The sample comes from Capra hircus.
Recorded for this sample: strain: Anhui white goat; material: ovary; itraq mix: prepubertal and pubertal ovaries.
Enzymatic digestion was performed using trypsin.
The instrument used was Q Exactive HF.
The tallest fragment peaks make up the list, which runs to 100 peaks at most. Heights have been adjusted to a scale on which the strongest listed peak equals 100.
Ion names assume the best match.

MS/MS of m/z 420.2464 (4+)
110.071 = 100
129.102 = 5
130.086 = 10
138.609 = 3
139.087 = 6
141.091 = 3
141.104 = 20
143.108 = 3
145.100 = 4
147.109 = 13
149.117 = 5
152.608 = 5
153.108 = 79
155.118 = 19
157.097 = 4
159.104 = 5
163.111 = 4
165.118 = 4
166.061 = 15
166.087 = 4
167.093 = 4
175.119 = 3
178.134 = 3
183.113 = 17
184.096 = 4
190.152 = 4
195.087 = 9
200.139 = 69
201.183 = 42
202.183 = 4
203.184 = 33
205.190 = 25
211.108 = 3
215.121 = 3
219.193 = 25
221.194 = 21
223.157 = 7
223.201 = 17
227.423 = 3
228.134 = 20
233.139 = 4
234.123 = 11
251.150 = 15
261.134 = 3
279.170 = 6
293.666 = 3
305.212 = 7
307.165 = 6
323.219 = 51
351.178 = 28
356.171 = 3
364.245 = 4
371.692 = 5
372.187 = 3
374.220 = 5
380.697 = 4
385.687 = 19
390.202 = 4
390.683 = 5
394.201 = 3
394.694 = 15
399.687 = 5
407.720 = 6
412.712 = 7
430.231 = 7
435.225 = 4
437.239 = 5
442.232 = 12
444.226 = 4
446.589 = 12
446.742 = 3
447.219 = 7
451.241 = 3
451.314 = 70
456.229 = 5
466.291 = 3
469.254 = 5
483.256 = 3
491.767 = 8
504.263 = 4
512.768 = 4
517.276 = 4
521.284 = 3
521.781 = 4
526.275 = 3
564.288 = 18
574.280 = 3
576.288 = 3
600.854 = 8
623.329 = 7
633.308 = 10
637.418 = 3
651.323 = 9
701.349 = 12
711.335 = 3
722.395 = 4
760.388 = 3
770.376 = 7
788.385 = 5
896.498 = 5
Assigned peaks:
- 110.071: Imm-H
- 305.212: whole tag
- 451.314: y_1
- 512.768: b_7-NH3^2+
- 517.276: y_7^2+
- 521.284: b_7^2+
- 521.781: b_7^2+ isotope
- 637.418: y_3
- 896.498: y_6
Best hit: (+304.21)-NIIHGSDSVK(+304.21)
Confidence in the match: 0.90
PTMs: an iTRAQ 8-plex tag on the N-terminus and an iTRAQ 8-plex tag on K10
Theoretical neutral mass: 1676.9671 Da
Precursor error: -6.3 ppm
Bonds covered: 4 of 9
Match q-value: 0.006
From protein: Nucleoside diphosphate kinase (NME2, A0A452FJ15)
Residues: 115-124
Organism: Capra hircus
Measured neutral mass: 1676.956 Da